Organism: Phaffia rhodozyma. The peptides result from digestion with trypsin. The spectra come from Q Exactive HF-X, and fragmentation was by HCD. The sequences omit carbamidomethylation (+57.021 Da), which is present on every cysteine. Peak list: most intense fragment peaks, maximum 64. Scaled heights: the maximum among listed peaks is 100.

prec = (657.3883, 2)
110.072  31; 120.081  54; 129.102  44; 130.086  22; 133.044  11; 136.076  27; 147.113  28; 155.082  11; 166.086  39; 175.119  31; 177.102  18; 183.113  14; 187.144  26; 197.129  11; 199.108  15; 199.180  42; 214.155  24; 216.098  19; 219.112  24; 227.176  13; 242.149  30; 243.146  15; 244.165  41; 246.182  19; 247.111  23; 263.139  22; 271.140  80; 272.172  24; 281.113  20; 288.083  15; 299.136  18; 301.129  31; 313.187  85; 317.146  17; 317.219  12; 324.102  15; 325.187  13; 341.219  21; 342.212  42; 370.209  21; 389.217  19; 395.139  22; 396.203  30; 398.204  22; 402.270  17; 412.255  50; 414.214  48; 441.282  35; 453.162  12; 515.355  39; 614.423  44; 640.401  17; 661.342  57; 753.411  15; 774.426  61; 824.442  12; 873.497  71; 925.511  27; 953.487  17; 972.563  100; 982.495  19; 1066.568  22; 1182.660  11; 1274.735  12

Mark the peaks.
{"175.119": "y1 +R", "661.342": "y6", "774.426": "y7 +L", "873.497": "y8 +V", "972.563": "y9 +V", "342.212": "b2 +VK[GG]", "441.282": "b3 +V", "325.187": "b2-NH3", "242.149": "internal-LGA", "313.187": "internal-LGAA", "341.219": "internal-VLGA"}

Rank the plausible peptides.
1. VK[GG]VVLGAATWR (confidence 0.99)

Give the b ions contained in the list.
b2 and b3.

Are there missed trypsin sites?
No site was missed.

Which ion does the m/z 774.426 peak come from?
The ion y7 gives the peak at m/z 774.426; it corresponds to the last 7 residues (LGAATWR), charge 1+.

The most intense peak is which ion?
The ion observed at m/z 972.563 is y9. It represents the last 9 residues (VVLGAATWR), charge 1+.